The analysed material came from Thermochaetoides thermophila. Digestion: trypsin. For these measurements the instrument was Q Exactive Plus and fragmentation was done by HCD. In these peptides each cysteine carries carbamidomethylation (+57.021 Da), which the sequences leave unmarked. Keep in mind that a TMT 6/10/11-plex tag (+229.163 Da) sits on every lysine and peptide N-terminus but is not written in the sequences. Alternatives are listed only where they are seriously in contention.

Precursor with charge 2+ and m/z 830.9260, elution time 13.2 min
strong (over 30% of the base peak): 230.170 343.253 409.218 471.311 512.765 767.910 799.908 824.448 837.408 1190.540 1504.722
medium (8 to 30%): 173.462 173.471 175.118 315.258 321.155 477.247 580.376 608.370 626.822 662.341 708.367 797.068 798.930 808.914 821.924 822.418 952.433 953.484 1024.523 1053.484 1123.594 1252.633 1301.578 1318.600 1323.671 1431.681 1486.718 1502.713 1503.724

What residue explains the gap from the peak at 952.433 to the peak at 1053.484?
The two peaks differ by 101.051; this matches threonine (T), residue mass 101.048.

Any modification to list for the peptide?
No, nothing to report.

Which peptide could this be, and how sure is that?
LQHTDEAVEAYR
Conf.: firm

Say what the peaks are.
cleaved tag 230.170
y7 837.408
y10 1190.540
b2 471.311
b1 343.253
b5 824.448
b7^2 512.765
y3 409.218
y11 1318.600
y9 1053.484
parent-NH3^2 822.418
y1 175.118
parent-H2O^2 821.924
y6 708.367
a1 315.258
b9^2 626.822
b9 1252.633
y11-NH3 1301.578
y8 952.433
b3 608.370
b6^2 477.247
b7 1024.523
b8 1123.594
y2-NH3 321.155
b10^2 662.341
a3 580.376
b10 1323.671
b6 953.484

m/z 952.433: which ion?
Identity of m/z 952.433: y8 - the last 8 residues (DEAVEAYR), charge 1+.